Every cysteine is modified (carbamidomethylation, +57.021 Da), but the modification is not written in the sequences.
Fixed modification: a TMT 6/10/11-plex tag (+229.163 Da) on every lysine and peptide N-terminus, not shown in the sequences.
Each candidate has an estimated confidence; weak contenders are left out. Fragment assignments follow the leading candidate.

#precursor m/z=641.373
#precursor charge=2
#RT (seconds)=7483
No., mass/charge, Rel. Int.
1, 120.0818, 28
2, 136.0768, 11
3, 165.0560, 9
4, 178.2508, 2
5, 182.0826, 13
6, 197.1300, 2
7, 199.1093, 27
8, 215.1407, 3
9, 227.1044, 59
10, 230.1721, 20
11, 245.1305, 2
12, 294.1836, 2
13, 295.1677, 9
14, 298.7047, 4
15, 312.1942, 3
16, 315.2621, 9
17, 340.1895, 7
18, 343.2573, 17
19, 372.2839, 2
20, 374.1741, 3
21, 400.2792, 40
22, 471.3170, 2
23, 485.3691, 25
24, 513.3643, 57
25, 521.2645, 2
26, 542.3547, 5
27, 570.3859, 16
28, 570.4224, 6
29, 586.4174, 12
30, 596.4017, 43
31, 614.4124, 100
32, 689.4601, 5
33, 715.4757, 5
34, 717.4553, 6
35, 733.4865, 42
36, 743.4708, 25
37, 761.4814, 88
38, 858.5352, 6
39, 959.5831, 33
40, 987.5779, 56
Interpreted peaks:
- 182.08: y_1 +Y
- 295.17: y_2 +I
- 521.26: y_4 +PE
- 343.26: b_1 +L
- 400.28: b_2 +G
- 513.36: b_3 +I
- 614.41: b_4 +T
- 761.48: b_5 +F
- 858.54: b_6 +P
- 987.58: b_7 +E
- 596.40: b_4-H2O
- 743.47: b_5-H2O
- 315.26: a_1
- 372.28: a_2
- 485.37: a_3
- 586.42: a_4
- 733.49: a_5
- 959.58: a_7
- 197.13: int IT-H2O
- 199.11: int PE-CO
- 215.14: int IT
- 227.10: int PE
- 245.13: int FP
- 340.19: int PEI
- 374.17: int FPE
- 120.08: imm F
- 136.08: imm Y
- 230.17: intact tag
Candidate peptides:
1. LGITFPEIY [secure]
Theoretical neutral mass: 1280.7219 Da
Intensity explained: 92%
Backbone bonds with an ion: 8 of 8
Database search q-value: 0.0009
Protein's organism: Desulfitobacterium hafniense
Measured neutral mass: 1280.731 Da
Termini: one end was not made by the enzyme
Residues the ladder does not order: none

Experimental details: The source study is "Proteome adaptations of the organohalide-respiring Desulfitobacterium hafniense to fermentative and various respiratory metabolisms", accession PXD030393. The biological material was derived from Desulfitobacterium hafniense DCB-2. Experimental condition: strain: DCB-2; material: cells; extract: OFF-Gel peptide fraction; fraction: 01. The protease used was trypsin. Mass spectrometer Orbitrap Fusion Lumos, fragmentation HCD.